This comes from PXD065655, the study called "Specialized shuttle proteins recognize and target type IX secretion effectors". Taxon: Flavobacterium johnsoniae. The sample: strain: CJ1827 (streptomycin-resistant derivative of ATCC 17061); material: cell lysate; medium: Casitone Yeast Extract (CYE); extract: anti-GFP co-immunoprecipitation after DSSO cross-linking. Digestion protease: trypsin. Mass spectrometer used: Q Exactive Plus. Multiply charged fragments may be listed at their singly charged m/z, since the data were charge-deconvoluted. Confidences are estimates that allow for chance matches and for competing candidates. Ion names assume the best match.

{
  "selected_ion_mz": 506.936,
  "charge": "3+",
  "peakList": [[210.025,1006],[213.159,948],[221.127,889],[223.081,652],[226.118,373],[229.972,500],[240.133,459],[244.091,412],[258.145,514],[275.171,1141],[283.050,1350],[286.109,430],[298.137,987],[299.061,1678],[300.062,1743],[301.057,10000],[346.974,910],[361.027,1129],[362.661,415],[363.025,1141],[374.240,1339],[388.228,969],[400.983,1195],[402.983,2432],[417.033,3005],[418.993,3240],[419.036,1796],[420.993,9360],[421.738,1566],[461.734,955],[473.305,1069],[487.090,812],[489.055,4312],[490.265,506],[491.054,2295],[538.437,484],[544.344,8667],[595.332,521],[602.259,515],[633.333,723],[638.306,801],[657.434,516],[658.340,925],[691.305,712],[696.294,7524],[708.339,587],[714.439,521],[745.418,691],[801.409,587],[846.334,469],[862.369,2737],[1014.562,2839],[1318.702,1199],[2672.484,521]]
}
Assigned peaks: y2 +QK 275.171, y3 +V 374.240, y4 +V 473.305, y5 +A 544.344, y6 +I 657.434, b6 691.305, b8 +NG 862.369, y2-NH3 258.145, b3-NH3 298.137
Sequence: DAKDFNNGIAVVQK 99%
Modifications: none; Calculated mass: 1517.7838 Da; Backbone bonds with an ion: 6 of 13; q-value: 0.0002; Organism: Flavobacterium johnsoniae; Stretches of unproven order: D1-N6, N7-G8, Q13-K14